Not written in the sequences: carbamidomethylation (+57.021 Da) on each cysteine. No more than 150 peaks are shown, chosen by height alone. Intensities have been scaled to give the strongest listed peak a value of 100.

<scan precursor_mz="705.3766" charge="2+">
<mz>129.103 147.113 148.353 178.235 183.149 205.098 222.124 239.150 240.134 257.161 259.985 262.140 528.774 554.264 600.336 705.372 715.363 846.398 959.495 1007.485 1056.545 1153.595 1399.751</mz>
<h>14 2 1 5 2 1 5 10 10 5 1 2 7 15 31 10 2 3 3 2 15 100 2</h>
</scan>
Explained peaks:
129.103  y1-H2O
147.113  y1
239.150  b2-H2O
240.134  b2-NH3
257.161  b2
262.140  y2
528.774  y10++
554.264  internal-PPIMD
600.336  y6
715.363  y7
846.398  y8
959.495  y9
1056.545  y10
1153.595  y11
Call: KQPPIMDPAGLDK
Chance of being right: 0.99
Runners-up: none
Modified residues: none; Formula: C62H104N16O19S; Precursor mass error: +0.1 ppm; Cleavages seen: 8 of 12; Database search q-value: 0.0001; Source protein: Succinate dehydrogenase [ubiquinone] iron-sulfur subunit, mitochondrial (LOC113494956, A0A7E5VLX4); Protein positions: 265-277; Protein's organism: Trichoplusia ni

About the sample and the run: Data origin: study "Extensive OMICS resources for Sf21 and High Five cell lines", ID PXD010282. Organisms in this study: Spodoptera frugiperda and Trichoplusia ni. Sample conditions: strain: High Five; material: cells; extract: tryptic peptides, high pH reversed-phase prefractionated; method: MaxQuant Andromeda peak list, HCD FTMS. Proteins were proteolysed with trypsin. Charge deconvolution was applied to those fragments whose charge was readable.